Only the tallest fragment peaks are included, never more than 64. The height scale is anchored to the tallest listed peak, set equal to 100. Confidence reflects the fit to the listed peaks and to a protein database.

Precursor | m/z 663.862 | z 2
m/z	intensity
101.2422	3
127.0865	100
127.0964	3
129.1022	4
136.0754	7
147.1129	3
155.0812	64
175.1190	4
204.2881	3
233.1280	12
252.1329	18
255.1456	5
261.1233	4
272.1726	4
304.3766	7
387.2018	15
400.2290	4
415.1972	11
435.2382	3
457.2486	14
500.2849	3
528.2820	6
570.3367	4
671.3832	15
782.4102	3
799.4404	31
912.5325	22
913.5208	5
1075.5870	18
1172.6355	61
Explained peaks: a2+ 127.0865; b2+ 155.0812; y10+ 1172.6355; y7+ 799.4404; y8+ 912.5325; y9+ 1075.5870; b3+ 252.1329; y6+ 671.3832; a4+ 387.2018; y4+ 457.2486; int(PY-CO) 233.1280; b4+ 415.1972; Imm-Y 136.0754; b5+ 528.2820; y2-NH3+ 255.1456; y5+ 570.3367; y2+ 272.1726; int(PY) 261.1233; y1+ 175.1190; y3+ 400.2290; a5+ 500.2849; y7-NH3+ 782.4102
Shortlist:
  GPPYIQTLGQPR - 99%
Mods: none
Elemental formula: C60H95N17O17
Monoisotopic mass: 1325.7092 Da
Intensity explained: 93%
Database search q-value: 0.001
Source protein: DNA (cytosine-5-)-methyltransferase (PCOR1329_LOCUS7096, A0ABN9PYX2)
Observed mass: 1325.709 Da
Order not fixed by the main ion series: G1-P2

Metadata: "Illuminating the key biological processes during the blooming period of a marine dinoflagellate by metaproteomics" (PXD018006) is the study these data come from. organism=Prorocentrum donghaiense. Trypsin digestion, Strata-X C18 desalting, high-pH reversed-phase fractionation into 10 fractions, each analysed twice by nano-LC-MS/MS on a Q Exactive HF, data-dependent top-30 acquisition, label-free. Conditions of this sample: material: cells (field phytoplankton); setting: coastal sea, dinoflagellate bloom area; extract: tryptic peptides, high-pH reversed-phase fraction. The digest was prepared with trypsin. Instrument: Q Exactive HF; fragmentation: HCD.